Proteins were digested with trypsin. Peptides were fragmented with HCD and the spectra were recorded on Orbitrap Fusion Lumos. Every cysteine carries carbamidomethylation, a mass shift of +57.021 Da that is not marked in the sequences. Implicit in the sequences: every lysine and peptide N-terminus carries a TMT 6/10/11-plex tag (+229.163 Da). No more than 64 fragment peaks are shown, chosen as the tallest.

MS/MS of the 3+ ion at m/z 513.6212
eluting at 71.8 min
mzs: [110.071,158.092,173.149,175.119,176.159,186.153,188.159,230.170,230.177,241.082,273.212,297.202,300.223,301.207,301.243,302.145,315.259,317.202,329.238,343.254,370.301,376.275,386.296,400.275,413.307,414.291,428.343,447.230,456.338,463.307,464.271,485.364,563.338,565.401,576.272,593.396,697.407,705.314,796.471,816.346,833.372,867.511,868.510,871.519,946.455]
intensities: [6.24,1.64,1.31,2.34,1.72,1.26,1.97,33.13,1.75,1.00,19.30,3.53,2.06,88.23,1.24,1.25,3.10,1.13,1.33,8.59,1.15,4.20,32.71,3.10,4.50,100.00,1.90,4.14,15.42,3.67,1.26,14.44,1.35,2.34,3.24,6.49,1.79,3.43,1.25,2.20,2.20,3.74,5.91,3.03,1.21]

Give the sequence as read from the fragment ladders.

For the precursor at m/z 513.6212 in charge state 3+, the neutral mass is 1537.842 Da.

y series, read from the C-terminus, beginning at water plus a proton (19.018):
y1 175.119: +156.101 = R
y 447.230: +272.111 = a gap, left open
y 576.272: +129.042 = E
y 705.314: +129.042 = E
y 833.372: +128.058 = Q
y 946.455: +113.083 = L/I
From the final y ion to the whole peptide (MH+): 592.39 = a gap, left open

The b ladder begins at 1.007 (a proton) and is read from the N-terminus:
b1 343.254: +342.247 = L/I with the terminal +229.16
b2 456.338: +113.084 = L/I
b3 593.396: +137.058 = H

From these steps alone: LLHLQEE[272.111]R. I and L are not distinguished.

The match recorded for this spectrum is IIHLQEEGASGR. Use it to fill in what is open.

GASG weighs 272.112, for the gap of 272.111.
Peptide mass: 1537.842 Da (calculated).

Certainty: near certain
Assigned peaks:
110.071: Imm-H
158.092: y1-NH3
175.119: y1
230.170: cleaved tag
297.202: b3²⁺
302.145: y3-NH3
315.259: a1
343.254: b1
428.343: a2
447.230: y5
456.338: b2
565.401: a3
576.272: y6
593.396: b3
705.314: y7
816.346: y8-NH3
833.372: y8
946.455: y9